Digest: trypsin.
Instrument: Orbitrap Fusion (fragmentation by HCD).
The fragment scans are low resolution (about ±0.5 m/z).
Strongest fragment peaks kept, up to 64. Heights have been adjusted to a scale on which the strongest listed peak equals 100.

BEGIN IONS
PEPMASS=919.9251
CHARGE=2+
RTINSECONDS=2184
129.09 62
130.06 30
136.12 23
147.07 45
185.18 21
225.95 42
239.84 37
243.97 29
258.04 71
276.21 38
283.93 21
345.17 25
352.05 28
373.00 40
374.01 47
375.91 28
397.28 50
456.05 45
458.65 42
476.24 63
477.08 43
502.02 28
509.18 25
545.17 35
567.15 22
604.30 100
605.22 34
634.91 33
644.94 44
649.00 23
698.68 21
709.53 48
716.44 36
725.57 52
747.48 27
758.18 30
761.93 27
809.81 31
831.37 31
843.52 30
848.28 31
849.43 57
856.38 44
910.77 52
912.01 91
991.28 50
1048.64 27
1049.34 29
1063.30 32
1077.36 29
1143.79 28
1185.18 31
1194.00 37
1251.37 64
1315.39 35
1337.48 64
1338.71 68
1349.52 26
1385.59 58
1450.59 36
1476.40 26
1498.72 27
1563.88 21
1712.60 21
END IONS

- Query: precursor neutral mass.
  Subtract 1.00728 from the m/z and multiply the result by 2: 1837.836 Da.

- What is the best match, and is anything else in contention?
  KDEESGGSSNPFQSLEK - almost certain

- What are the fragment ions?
  129.09 (y1-H2O); 147.07 (y1); 225.95 (b2-H2O); 243.97 (b2); 276.21 (y2); 345.17 (a3); 373.00 (b3); 476.24 (y4); 502.02 (b4); 604.30 (y5); 605.22 (y5 isotope); 848.28 (y7); 910.77 (p-H2O 2+); 991.28 (b10); 1049.34 (y9); 1337.48 (y13); 1450.59 (b14); 1563.88 (b15)

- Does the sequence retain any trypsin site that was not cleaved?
  1 (after K1).